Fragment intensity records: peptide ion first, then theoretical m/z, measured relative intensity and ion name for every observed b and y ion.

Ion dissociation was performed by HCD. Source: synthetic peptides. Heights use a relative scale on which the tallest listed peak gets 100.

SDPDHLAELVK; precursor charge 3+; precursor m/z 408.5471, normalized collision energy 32
- 147.113;100% "y1"
- 203.066;84% "b2"
- 246.181;43% "y2"
- 333.148;2% "b6²⁺"
- 359.265;21% "y3"
- 405.248;76% "y7²⁺"
- 462.761;26% "y8²⁺"
- 488.308;17% "y4"
- 511.287;57% "y9²⁺"
- 559.345;66% "y5"
- 568.801;3% "y10²⁺"
- 672.429;58% "y6"
- 809.488;27% "y7"
- 924.515;22% "y8"

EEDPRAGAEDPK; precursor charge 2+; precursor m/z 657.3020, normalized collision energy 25
- 147.113;2% "y1"
- 244.166;100% "y2"
- 259.092;1% "b2"
- 359.193;1% "y3"
- 374.119;1% "b3"
- 470.746;64% "y9²⁺"
- 528.259;2% "y10²⁺"
- 535.723;1% "b10²⁺"
- 584.249;1% "b11²⁺"
- 592.781;2% "y11²⁺"
- 616.294;1% "y6"
- 627.273;1% "b5"
- 687.331;1% "y7"
- 826.369;1% "b8"
- 940.485;2% "y9"
- 955.412;1% "b9"
- 1055.512;1% "y10"
- 1070.438;68% "b10"

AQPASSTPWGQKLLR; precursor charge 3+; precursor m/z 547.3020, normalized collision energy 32
- 175.119;21% "y1"
- 200.103;57% "b2"
- 288.203;7% "y2"
- 297.156;4% "b3"
- 357.735;2% "y6²⁺"
- 401.287;9% "y3"
- 450.774;3% "y7²⁺"
- 499.301;48% "y8²⁺"
- 529.382;7% "y4"
- 542.257;2% "b6"
- 549.825;11% "y9²⁺"
- 593.341;13% "y10²⁺"
- 636.857;53% "y11²⁺"
- 657.441;3% "y5"
- 672.375;44% "y12²⁺"
- 714.462;21% "y6"
- 720.902;100% "y13²⁺"
- 733.394;2% "b14²⁺"
- 900.541;8% "y7"
- 926.437;2% "b9"
- 997.594;72% "y8"
- 1098.642;7% "y9"
- 1185.674;7% "y10"
- 1272.706;10% "y11"
- 1343.743;3% "y12"

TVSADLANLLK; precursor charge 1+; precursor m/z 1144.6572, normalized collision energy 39
- 147.113;32% "y1"
- 201.123;100% "b2"
- 260.197;41% "y2"
- 288.155;33% "b3"
- 359.193;30% "b4"
- 373.281;22% "y3"
- 474.219;72% "b5"
- 487.324;26% "y4"
- 558.361;21% "y5"
- 587.304;13% "b6"
- 658.341;17% "b7"
- 671.445;13% "y6"
- 772.384;8% "b8"
- 885.468;15% "b9"

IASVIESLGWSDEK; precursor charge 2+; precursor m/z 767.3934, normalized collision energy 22
- 147.113;6% "y1"
- 185.128;29% "b2"
- 272.160;19% "b3"
- 276.155;9% "y2"
- 371.229;42% "b4"
- 391.182;15% "y3"
- 478.214;40% "y4"
- 484.313;29% "b5"
- 582.283;8% "y10²⁺"
- 613.356;17% "b6"
- 664.294;25% "y5"
- 675.333;24% "y12²⁺"
- 700.388;10% "b7"
- 710.851;2% "y13²⁺"
- 721.315;94% "y6"
- 813.472;13% "b8"
- 834.399;24% "y7"
- 870.493;9% "b9"
- 921.431;63% "y8"
- 1050.474;100% "y9"
- 1056.572;13% "b10"
- 1143.604;4% "b11"
- 1163.558;89% "y10"
- 1258.631;3% "b12"
- 1262.626;14% "y11"
- 1349.658;34% "y12"
- 1387.674;4% "b13"
- 1420.695;6% "y13"

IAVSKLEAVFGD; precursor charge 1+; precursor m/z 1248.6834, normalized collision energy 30
- 185.128;28% "b2"
- 284.197;16% "b3"
- 338.135;11% "y3"
- 371.229;34% "b4"
- 499.324;57% "b5"
- 612.408;92% "b6"
- 741.451;77% "b7"
- 812.488;92% "b8"
- 911.556;100% "b9"
- 965.494;16% "y9"
- 1058.625;32% "b10"

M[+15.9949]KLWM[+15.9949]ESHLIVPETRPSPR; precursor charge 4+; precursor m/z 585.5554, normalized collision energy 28
- 175.119;5% "y1"
- 276.138;20% "b2"
- 357.206;100% "y6²⁺"
- 359.204;4% "y3"
- 389.222;12% "b3"
- 456.257;3% "y4"
- 467.937;14% "y12³⁺"
- 470.254;9% "y8²⁺"
- 496.948;20% "y13³⁺"
- 519.788;18% "y9²⁺"
- 538.239;17% "b8²⁺"
- 575.301;5% "b4"
- 576.330;68% "y10²⁺"
- 588.974;13% "y15³⁺"
- 594.781;16% "b9²⁺"
- 632.872;45% "y11²⁺"
- 651.000;49% "y16³⁺"
- 651.323;57% "b10²⁺"
- 661.006;7% "b16³⁺"
- 688.695;65% "y17³⁺"
- 700.857;15% "b11²⁺"
- 701.402;15% "y12²⁺"
- 731.393;9% "y18³⁺"
- 813.905;15% "b13²⁺"

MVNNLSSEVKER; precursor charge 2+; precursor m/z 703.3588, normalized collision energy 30
- 175.119;15% "y1"
- 231.116;22% "b2"
- 304.162;10% "y2"
- 345.159;14% "b3"
- 432.257;12% "y3"
- 459.202;15% "b4"
- 474.261;3% "y8²⁺"
- 531.325;7% "y4"
- 572.286;16% "b5"
- 588.304;57% "y10²⁺"
- 637.839;15% "y11²⁺"
- 659.318;2% "b6"
- 660.367;8% "y5"
- 747.400;26% "y6"
- 834.432;100% "y7"
- 947.516;27% "y8"
- 1061.559;22% "y9"
- 1175.601;44% "y10"
- 1274.670;2% "y11"

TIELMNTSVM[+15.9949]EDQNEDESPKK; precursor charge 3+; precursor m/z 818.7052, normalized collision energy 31
- 147.113;29% "y1"
- 215.139;100% "b2"
- 344.182;40% "b3"
- 372.261;27% "y3"
- 457.266;10% "b4"
- 459.293;28% "y4"
- 588.335;14% "y5"
- 703.362;16% "y6"
- 826.359;9% "y14²⁺"
- 832.405;11% "y7"
- 876.883;16% "y15²⁺"
- 933.905;18% "y16²⁺"
- 946.448;16% "y8"
- 1055.967;12% "y18²⁺"
- 1074.506;20% "y9"
- 1120.488;23% "y19²⁺"
- 1189.533;23% "y10"
- 1318.576;22% "y11"
- 1465.611;24% "y12"

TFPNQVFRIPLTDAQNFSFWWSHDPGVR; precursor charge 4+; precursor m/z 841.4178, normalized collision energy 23
- 175.119;3% "y1"
- 249.123;29% "b2"
- 340.677;3% "y6²⁺"
- 346.176;1% "b3"
- 384.193;2% "y7²⁺"
- 428.262;47% "y4"
- 477.233;2% "y8²⁺"
- 495.761;1% "b8²⁺"
- 543.289;4% "y5"
- 552.303;2% "b9²⁺"
- 570.273;5% "y9²⁺"
- 588.274;2% "y14³⁺"
- 588.278;2% "b5"
- 600.830;1% "b10²⁺"
- 643.807;2% "y10²⁺"
- 657.372;1% "b11²⁺"
- 680.347;3% "y6"
- 683.978;1% "y17³⁺"
- 687.323;3% "y11²⁺"
- 707.896;1% "b12²⁺"
- 754.024;6% "y19³⁺"
- 760.857;2% "y12²⁺"
- 765.409;1% "b13²⁺"
- 767.379;6% "y7"
- 800.928;1% "b14²⁺"
- 817.879;6% "y13²⁺"
- 834.414;1% "b7"
- 843.752;4% "y21³⁺"
- 881.908;4% "y14²⁺"
- 892.775;14% "y22³⁺"
- 917.426;6% "y15²⁺"
- 925.798;11% "y23³⁺"
- 953.459;5% "y8"
- 968.484;13% "y24³⁺"
- 974.940;6% "y16²⁺"
- 990.516;1% "b8"
- 1006.498;12% "y25³⁺"
- 1025.464;11% "y17²⁺"
- 1038.849;100% "y26³⁺"
- 1082.006;3% "y18²⁺"
- 1087.872;1% "y27³⁺"
- 1103.600;4% "b9"
- 1130.532;12% "y19²⁺"
- 1139.538;2% "y9"
- 1187.074;1% "y20²⁺"
- 1205.603;1% "b20²⁺"
- 1286.607;2% "y10"
- 1313.736;1% "b11"
- 1373.639;1% "y11"

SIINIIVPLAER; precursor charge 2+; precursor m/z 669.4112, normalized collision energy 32
- 175.119;6% "y1"
- 201.123;36% "b2"
- 304.162;1% "y2"
- 314.207;11% "b3"
- 342.706;1% "y6²⁺"
- 375.199;2% "y3"
- 428.250;19% "b4"
- 488.283;1% "y4"
- 541.334;12% "b5"
- 585.336;53% "y5"
- 654.419;1% "b6"
- 684.404;49% "y6"
- 753.487;1% "b7"
- 797.488;100% "y7"
- 910.572;22% "y8"
- 1024.615;40% "y9"
- 1137.699;9% "y10"

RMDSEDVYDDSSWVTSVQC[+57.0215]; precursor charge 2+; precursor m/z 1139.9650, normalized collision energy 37
- 179.048;43% "y1"
- 307.107;68% "y2"
- 403.176;39% "b3"
- 619.250;14% "b5"
- 734.277;100% "b6"
- 833.346;70% "b7"
- 996.409;21% "b8"
- 1111.436;41% "b9"
- 1226.463;67% "b10"
- 1400.527;36% "b12"

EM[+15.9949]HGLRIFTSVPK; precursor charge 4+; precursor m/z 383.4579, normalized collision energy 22
- 122.586;5% "y2²⁺"
- 147.113;13% "y1"
- 215.637;1% "y4²⁺"
- 244.166;100% "y2"
- 343.234;11% "y3"
- 418.915;1% "y11³⁺"
- 427.221;3% "b7²⁺"
- 430.266;20% "y4"
- 467.927;3% "y12³⁺"
- 500.755;8% "b8²⁺"
- 531.314;4% "y5"
- 594.795;19% "b10²⁺"

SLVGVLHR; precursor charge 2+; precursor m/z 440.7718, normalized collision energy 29
- 175.119;11% "y1"
- 201.123;57% "b2"
- 262.669;3% "y4²⁺"
- 291.180;10% "y5²⁺"
- 300.192;4% "b3"
- 312.178;8% "y2"
- 340.714;25% "y6²⁺"
- 357.213;4% "b4"
- 397.256;2% "y7²⁺"
- 425.262;23% "y3"
- 456.282;1% "b5"
- 524.330;11% "y4"
- 581.352;100% "y5"
- 680.420;80% "y6"
- 793.504;1% "y7"